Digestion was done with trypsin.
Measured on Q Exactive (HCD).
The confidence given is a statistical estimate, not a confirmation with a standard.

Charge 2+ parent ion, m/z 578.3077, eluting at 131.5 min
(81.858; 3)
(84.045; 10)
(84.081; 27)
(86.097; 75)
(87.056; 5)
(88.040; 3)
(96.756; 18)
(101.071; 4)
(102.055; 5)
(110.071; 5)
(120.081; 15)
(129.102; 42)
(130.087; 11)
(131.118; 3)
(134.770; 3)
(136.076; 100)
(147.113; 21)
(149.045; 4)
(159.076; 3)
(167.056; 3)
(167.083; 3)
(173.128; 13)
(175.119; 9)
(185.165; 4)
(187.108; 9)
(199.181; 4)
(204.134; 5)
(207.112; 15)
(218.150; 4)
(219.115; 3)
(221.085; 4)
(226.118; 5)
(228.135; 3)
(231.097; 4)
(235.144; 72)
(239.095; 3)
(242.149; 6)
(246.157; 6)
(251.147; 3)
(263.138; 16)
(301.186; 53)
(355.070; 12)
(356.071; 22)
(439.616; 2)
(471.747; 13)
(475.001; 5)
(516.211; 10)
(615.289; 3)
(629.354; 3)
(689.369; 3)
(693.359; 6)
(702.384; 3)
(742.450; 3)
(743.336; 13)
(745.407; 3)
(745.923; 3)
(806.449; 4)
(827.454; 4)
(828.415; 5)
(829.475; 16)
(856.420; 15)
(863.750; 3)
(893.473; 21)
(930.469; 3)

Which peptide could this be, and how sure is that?
YVSLM(+15.99)NTLAK (confident)

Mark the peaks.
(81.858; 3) unknown
(84.045; 10) unknown
(84.081; 27) imm. K-17
(86.097; 75) imm. L/I
(87.056; 5) imm. N
(88.040; 3) unknown
(96.756; 18) unknown
(101.071; 4) unknown
(102.055; 5) unknown
(110.071; 5) unknown
(120.081; 15) unknown
(129.102; 42) y1-18
(130.087; 11) y1-17
(131.118; 3) unknown
(134.770; 3) unknown
(136.076; 100) imm. Y
(147.113; 21) y1
(149.045; 4) unknown
(159.076; 3) unknown
(167.056; 3) unknown
(167.083; 3) unknown
(173.128; 13) unknown
(175.119; 9) unknown
(185.165; 4) unknown
(187.108; 9) int VS
(199.181; 4) unknown
(204.134; 5) unknown
(207.112; 15) unknown
(218.150; 4) y2
(219.115; 3) unknown
(221.085; 4) unknown
(226.118; 5) unknown
(228.135; 3) unknown
(231.097; 4) unknown
(235.144; 72) a2
(239.095; 3) unknown
(242.149; 6) unknown
(246.157; 6) unknown
(251.147; 3) unknown
(263.138; 16) b2
(301.186; 53) unknown
(355.070; 12) unknown
(356.071; 22) unknown
(439.616; 2) unknown
(471.747; 13) unknown
(475.001; 5) unknown
(516.211; 10) unknown
(615.289; 3) unknown
(629.354; 3) unknown
(689.369; 3) unknown
(693.359; 6) y6
(702.384; 3) unknown
(742.450; 3) y7-64
(743.336; 13) unknown
(745.407; 3) unknown
(745.923; 3) unknown
(806.449; 4) y7
(827.454; 4) unknown
(828.415; 5) unknown
(829.475; 16) y8-64
(856.420; 15) unknown
(863.750; 3) unknown
(893.473; 21) y8
(930.469; 3) unknown

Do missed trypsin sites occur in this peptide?
Missed cleavages: none.

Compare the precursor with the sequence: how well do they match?
By calculation the m/z is 578.3075, which means an error of +0.3 ppm.

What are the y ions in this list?
y1, y2, y6, y7 and y8.

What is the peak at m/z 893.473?
m/z 893.473 is identified as y8, representing the last 8 residues (SLMNTLAK), charge 1+.